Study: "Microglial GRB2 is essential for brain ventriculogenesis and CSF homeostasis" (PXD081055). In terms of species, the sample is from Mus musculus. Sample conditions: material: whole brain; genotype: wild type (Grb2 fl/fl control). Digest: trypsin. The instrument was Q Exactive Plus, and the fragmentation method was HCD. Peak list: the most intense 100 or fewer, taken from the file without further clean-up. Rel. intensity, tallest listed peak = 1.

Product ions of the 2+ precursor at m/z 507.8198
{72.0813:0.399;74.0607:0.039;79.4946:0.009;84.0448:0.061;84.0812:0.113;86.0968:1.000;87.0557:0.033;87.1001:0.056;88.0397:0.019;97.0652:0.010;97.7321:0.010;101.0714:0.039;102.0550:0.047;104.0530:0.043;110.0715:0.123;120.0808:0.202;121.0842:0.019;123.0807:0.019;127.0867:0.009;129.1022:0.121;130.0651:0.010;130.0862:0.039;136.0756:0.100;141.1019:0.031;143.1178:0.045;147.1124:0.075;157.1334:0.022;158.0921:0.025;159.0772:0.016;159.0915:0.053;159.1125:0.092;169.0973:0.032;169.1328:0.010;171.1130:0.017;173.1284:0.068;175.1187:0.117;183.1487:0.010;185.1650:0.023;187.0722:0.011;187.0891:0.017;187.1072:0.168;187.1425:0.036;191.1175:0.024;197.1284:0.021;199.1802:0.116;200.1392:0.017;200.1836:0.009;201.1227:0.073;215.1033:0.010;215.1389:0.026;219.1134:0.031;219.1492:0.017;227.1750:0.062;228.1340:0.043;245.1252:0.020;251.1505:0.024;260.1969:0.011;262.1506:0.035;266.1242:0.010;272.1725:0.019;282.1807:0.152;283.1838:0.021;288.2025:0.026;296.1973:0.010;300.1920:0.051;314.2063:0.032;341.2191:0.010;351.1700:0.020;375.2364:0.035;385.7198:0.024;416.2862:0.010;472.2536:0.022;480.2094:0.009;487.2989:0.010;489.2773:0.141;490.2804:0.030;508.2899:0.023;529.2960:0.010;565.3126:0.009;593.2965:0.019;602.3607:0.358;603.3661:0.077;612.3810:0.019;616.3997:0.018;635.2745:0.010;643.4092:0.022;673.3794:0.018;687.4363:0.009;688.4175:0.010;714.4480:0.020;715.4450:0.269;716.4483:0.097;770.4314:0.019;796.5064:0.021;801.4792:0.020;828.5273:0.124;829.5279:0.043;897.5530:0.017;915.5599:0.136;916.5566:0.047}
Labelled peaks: 72.0813 [immonium V], 86.0968 [immonium L/I], 87.0557 [immonium N], 87.1001 [immonium L/I M+1], 158.0921 [y1-NH3], 159.1125 [a2], 169.0973 [b2-H2O], 173.1284 [int SL-CO], 175.1187 [y1], 187.1072 [b2], 199.1802 [int LL-CO], 200.1392 [int LN-CO], 200.1836 [int LL-CO M+1], 201.1227 [int SL], 227.1750 [int LL], 228.1340 [int LN], 245.1252 [y2-NH3], 262.1506 [y2], 282.1807 [b3-H2O], 283.1838 [b3-H2O M+1], 296.1973 [int SLL-H2O], 300.1920 [b3], 314.2063 [int SLL], 341.2191 [int LLN], 375.2364 [y3], 472.2536 [y4-NH3], 489.2773 [y4], 490.2804 [y4 M+1], 602.3607 [y5], 603.3661 [y5 M+1], 715.4450 [y6], 716.4483 [y6 M+1], 828.5273 [y7], 829.5279 [y7 M+1], 897.5530 [y8-H2O], 915.5599 [y8], 916.5566 [y8 M+1]
Possible sequences:
  VSLLLNLSR [99%]
Calculated mass: 1013.6233 Da
Matched intensity: 68%
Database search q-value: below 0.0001
Source protein: Protein TANC2 (Tanc2, A2A690)
Neutral mass: 1013.625 Da
Stretches of unproven order: none